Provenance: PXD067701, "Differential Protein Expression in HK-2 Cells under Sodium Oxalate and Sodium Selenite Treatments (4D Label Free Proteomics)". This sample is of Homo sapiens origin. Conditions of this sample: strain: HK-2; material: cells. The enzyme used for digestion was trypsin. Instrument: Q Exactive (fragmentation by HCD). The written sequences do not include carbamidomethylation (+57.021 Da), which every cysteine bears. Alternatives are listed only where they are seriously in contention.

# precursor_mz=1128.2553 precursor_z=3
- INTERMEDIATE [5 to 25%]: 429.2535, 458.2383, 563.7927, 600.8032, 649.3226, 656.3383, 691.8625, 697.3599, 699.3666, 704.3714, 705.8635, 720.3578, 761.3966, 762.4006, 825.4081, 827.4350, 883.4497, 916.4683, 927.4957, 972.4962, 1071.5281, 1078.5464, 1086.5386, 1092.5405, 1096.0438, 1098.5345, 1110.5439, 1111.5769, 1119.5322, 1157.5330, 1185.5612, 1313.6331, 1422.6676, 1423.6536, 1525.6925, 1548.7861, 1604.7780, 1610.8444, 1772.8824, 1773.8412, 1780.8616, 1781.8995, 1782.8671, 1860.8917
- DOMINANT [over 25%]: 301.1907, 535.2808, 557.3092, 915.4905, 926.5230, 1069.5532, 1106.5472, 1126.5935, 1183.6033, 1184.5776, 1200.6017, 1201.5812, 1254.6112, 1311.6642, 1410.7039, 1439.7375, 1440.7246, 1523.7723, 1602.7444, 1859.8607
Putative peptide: RK[+43.0058]ELEQVCNPIISGLYQGAGGPGPGGFGAQGPK (confidence 90%)
Precursor mass error: +16.3 ppm; Backbone bonds with an ion: 23 of 32; Protein's organism: Homo sapiens
Fragment annotation:
m/z 301.1907: y3
m/z 429.2535: y4
m/z 458.2383: y10²⁺
m/z 535.2808: y12²⁺
m/z 557.3092: y6
m/z 563.7927: y13²⁺
m/z 600.8032: b9²⁺
m/z 649.3226: b10²⁺
m/z 656.3383: y16²⁺
m/z 697.3599: b11-NH3²⁺
m/z 699.3666: b5
m/z 704.3714: y7
m/z 705.8635: b11²⁺
m/z 720.3578: y17²⁺
m/z 761.3966: y8
m/z 762.4006: b12²⁺
m/z 827.4350: b6
m/z 915.4905: y10
m/z 926.5230: b7
m/z 972.4962: y11
m/z 1069.5532: y12
m/z 1086.5386: b8
m/z 1183.6033: y14
m/z 1200.6017: b9
m/z 1254.6112: y15
m/z 1311.6642: y16
m/z 1410.7039: b11
m/z 1422.6676: y17-NH3
m/z 1439.7375: y17
m/z 1523.7723: b12
m/z 1602.7444: y18
m/z 1604.7780: y32-H2O²⁺
m/z 1610.8444: b13
m/z 1772.8824: y20